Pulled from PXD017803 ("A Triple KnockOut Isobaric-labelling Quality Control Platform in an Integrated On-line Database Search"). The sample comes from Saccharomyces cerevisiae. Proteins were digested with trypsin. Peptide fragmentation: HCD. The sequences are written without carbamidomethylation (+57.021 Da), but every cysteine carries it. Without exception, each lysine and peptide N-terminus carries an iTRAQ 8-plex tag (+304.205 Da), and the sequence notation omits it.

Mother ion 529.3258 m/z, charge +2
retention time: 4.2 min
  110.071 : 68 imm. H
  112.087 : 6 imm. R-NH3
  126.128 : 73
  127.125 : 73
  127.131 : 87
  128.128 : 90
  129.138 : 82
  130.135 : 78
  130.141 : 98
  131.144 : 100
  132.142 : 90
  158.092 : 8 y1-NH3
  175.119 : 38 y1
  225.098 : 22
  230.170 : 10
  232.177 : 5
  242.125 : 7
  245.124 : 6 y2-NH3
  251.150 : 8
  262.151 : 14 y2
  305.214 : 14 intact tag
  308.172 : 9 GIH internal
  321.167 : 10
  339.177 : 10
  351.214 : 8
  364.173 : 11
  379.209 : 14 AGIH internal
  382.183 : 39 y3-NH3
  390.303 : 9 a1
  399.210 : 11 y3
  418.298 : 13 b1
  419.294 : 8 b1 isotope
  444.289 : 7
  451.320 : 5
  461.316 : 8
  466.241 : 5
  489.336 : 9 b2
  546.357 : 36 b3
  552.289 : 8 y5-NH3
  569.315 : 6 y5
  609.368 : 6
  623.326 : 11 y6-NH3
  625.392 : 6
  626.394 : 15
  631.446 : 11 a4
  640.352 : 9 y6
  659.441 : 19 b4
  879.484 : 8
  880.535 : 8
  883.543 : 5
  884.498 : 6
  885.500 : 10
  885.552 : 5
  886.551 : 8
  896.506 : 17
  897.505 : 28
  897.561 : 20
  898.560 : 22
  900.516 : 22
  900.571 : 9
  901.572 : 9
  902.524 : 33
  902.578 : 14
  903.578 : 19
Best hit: IAGIHSR [probable]; or LAGIHSR [outside chance]
Modifications: only the fixed ones | Chemical formula: C39[13C]7H80N15[15N]O12 | Calculated monoisotopic mass: 1056.6347 Da | Precursor mass error: +2.2 ppm | Matched intensity: 24% | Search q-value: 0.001 | Precursor neutral mass: 1056.637 Da